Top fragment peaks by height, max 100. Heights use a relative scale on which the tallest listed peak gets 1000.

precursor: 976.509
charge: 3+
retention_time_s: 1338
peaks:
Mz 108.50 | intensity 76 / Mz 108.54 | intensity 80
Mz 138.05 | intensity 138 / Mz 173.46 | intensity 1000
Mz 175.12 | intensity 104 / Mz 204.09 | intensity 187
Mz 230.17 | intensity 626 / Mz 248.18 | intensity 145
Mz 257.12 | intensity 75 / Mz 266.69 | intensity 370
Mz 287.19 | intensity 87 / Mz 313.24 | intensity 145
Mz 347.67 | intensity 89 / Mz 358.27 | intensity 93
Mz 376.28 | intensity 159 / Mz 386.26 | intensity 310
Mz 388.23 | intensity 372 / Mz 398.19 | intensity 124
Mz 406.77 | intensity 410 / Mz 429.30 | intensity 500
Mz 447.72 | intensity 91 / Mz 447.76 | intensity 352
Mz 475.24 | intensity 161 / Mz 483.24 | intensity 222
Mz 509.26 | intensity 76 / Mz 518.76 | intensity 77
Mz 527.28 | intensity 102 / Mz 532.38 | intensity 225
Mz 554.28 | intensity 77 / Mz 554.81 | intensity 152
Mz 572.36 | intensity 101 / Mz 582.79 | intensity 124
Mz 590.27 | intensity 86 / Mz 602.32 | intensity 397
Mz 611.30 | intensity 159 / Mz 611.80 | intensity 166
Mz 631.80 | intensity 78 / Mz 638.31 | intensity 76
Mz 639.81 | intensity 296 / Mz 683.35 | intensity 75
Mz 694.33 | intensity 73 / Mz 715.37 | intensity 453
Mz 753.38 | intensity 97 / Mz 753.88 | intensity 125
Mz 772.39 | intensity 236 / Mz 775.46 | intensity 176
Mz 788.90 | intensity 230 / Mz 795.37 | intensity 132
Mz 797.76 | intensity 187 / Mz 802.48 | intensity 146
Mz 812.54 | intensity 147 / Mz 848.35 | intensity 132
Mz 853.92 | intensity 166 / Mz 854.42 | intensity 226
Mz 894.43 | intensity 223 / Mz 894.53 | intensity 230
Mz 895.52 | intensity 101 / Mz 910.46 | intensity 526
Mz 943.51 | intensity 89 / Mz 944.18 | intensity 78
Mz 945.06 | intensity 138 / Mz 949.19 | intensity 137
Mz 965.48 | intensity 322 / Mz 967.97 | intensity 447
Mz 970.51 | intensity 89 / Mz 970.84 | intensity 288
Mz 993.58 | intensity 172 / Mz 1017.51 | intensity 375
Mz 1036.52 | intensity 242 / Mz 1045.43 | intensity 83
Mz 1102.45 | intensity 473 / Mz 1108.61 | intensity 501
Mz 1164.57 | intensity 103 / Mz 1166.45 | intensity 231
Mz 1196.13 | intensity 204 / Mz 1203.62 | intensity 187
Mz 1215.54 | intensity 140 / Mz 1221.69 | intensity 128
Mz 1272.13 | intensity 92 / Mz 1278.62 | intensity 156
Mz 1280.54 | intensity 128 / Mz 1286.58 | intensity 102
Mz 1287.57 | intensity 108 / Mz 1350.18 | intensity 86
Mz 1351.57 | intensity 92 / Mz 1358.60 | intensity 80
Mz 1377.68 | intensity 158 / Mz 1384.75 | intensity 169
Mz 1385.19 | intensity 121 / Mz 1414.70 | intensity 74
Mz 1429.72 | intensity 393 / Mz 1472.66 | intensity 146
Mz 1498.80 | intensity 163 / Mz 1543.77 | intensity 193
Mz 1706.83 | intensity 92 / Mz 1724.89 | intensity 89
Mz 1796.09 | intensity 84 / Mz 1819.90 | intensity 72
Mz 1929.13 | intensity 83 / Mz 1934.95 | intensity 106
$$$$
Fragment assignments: 376.28 y1 +K(+229.16), 532.38 y2 +R, 266.69 y2^2, 775.46 y4 +QD, 388.23 y4^2, 1203.62 y8, 602.32 y8^2, 1429.72 y10 +PE, 715.37 y10^2, 1543.77 y11 +N, 772.39 y11^2, 1706.83 y12 +Y, 853.92 y12^2, 1819.90 y13 +L, 910.46 y13^2, 1934.95 y14 +D, 967.97 y14^2, 1017.51 y15^2 +V, 1196.13 y16^2 +K(+229.16), 797.76 y16^3, 287.19 b1 +(+229.16)-G, 386.26 b2 +V, 447.76 b4^2 +C(+47.98)K(+229.16), 993.58 b5 +V, 1108.61 b6 +D, 554.81 b6^2, 1221.69 b7 +L, 1384.75 b8 +Y, 1498.80 b9 +N, 1724.89 b11 +PE, 358.27 a2, 509.26 a3, 970.51 parent-H2O^3, 970.84 parent-NH3^3, 257.12 internal-QQ, 572.36 internal-K(+229.16)VD, 230.17 intact tag, 854.42 y12^2 M+1
Sequence: (+229.16)-GVC(+47.98)K(+229.16)VDLYNPEGQQDQDRK(+229.16)
Match confidence: 0.90
Modifications: a TMT 6/10/11-plex tag on the N-terminus, trioxidation on C3, a TMT 6/10/11-plex tag on K4 and a TMT 6/10/11-plex tag on K19
Source protein: A-kinase anchor protein 4 (AKAP4, Q5JQC9)
Location: 22-40
Order not fixed by the main ion series: P10-E11, G12-D15, Q16-D17

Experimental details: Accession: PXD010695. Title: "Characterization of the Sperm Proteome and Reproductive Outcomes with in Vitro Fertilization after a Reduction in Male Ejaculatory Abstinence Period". The biological material was derived from Homo sapiens. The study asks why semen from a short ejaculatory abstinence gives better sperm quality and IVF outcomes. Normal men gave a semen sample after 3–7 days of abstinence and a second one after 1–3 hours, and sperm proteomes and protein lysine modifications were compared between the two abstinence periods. Sample conditions: material: sperm from semen; clinical group: normal. The proteins were cleaved with trypsin. Data were collected with HCD fragmentation on Orbitrap Fusion.